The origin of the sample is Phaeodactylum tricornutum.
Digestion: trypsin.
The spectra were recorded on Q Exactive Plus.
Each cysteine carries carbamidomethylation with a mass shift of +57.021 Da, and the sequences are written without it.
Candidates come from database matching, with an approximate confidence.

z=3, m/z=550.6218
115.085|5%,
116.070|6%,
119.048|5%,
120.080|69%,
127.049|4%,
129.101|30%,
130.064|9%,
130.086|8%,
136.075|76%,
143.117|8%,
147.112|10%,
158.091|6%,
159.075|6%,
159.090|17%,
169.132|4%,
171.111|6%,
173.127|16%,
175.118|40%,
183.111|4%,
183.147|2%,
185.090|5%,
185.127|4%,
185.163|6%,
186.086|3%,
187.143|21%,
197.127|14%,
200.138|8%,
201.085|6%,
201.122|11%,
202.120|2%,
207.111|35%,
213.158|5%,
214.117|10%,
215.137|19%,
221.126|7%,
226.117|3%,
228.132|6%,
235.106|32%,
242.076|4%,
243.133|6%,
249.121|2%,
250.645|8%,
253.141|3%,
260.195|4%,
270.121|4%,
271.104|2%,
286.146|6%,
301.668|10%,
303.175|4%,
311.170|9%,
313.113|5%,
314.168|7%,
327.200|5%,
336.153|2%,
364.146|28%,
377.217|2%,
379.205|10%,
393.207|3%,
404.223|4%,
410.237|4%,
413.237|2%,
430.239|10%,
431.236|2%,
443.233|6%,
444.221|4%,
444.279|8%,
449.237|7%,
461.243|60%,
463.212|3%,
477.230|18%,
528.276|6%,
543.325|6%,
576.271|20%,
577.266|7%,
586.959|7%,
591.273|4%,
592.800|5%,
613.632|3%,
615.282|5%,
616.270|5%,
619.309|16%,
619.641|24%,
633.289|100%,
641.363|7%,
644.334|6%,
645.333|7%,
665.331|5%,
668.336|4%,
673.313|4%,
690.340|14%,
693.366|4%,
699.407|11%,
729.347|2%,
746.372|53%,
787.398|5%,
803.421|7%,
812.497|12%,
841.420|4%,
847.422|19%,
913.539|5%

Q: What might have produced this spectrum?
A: YAEIVNLTLGDGTQR
Estimated probability: 0.99

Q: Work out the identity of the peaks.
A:
m/z 136.075: imm. Y
m/z 143.117: internal LG-CO
m/z 158.091: y1-NH3
m/z 159.075: internal GT
m/z 171.111: internal LG
m/z 175.118: y1
m/z 185.163: internal IV-CO
m/z 187.143: internal LT-CO
m/z 197.127: internal LT-H2O
m/z 200.138: internal NL-CO
m/z 201.085: internal AE
m/z 207.111: a2
m/z 213.158: internal IV
m/z 214.117: internal VN
m/z 215.137: internal LT
m/z 228.132: internal NL
m/z 235.106: b2
m/z 243.133: internal EI
m/z 286.146: y2-NH3
m/z 303.175: y2
m/z 314.168: internal AEI
m/z 327.200: internal IVN
m/z 336.153: a3
m/z 364.146: b3
m/z 404.223: y3
m/z 413.237: internal AEIV
m/z 443.233: y4-H2O
m/z 444.221: y4-NH3
m/z 449.237: a4
m/z 461.243: y4
m/z 477.230: b4
m/z 576.271: y5
m/z 615.282: y6-H2O
m/z 633.289: y6
m/z 673.313: b6-NH3
m/z 690.340: b6
m/z 729.347: y7-NH3
m/z 746.372: y7
m/z 803.421: b7
m/z 847.422: y8

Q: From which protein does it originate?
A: Vacuolar proton pump subunit B (PHATRDRAFT_24978, B7FQQ8), residues 54 to 68.

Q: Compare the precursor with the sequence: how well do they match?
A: Referenced to the computed m/z of 550.6213, the error is +0.9 ppm.

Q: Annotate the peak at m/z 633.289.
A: The peak at m/z 633.289 is assigned to y6, which represents the last 6 residues (GDGTQR), charge 1+.

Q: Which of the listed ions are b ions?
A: b2, b3, b4, b6 and b7.